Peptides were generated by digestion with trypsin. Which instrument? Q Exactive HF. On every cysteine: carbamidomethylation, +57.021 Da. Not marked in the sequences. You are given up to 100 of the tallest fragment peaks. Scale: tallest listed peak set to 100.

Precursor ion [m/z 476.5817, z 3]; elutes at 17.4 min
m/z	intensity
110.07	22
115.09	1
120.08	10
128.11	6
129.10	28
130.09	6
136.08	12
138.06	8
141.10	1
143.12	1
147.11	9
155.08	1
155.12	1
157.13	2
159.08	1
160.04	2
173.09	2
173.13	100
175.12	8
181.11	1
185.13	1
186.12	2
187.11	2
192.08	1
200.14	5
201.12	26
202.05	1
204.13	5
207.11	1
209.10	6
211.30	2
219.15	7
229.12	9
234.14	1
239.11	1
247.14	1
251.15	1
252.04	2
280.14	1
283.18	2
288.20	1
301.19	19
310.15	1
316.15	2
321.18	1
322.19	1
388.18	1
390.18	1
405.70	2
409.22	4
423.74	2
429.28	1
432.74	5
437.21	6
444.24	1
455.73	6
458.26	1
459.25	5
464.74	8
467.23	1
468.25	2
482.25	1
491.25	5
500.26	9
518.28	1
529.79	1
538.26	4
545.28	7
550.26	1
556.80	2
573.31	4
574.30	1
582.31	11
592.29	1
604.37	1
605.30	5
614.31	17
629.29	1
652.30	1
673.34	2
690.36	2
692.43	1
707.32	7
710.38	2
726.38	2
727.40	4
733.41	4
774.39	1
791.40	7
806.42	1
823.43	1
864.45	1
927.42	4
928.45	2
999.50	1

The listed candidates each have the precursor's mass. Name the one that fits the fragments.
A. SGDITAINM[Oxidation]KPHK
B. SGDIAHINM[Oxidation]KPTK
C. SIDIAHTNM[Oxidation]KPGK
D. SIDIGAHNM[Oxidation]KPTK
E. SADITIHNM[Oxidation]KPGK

Choice C (SIDIAHTNM[Oxidation]KPGK). Looking at matched b and y ions, we get 1 for A, 1 for B, 13 for C, 7 for D and 6 for E.

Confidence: 99%
Peak identities:
110.07 → H immonium
129.10 → y1-18
130.09 → y1-17
147.11 → y1
155.08 → internal-PG
157.13 → internal-IA-28
173.13 → a2
181.11 → internal-AH-28
185.13 → internal-IA
186.12 → y2-18
187.11 → y2-17
201.12 → b2
204.13 → y2
209.10 → internal-AH
229.12 → internal-ID
239.11 → internal-HT
283.18 → y3-18
301.19 → y3
316.15 → b3
322.19 → internal-IAH
390.18 → internal-NM[Oxidation]K
429.28 → y4
432.74 → y8-64^2+
437.21 → internal-DIAH
455.73 → y8-18^2+
464.74 → y8^2+
468.25 → y9-64^2+
491.25 → y9-18^2+
500.26 → y9^2+
556.80 → y10^2+
582.31 → y11-64^2+
605.30 → y11-18^2+
614.31 → y11^2+
673.34 → y6-17
690.36 → y6
791.40 → y7
999.50 → y9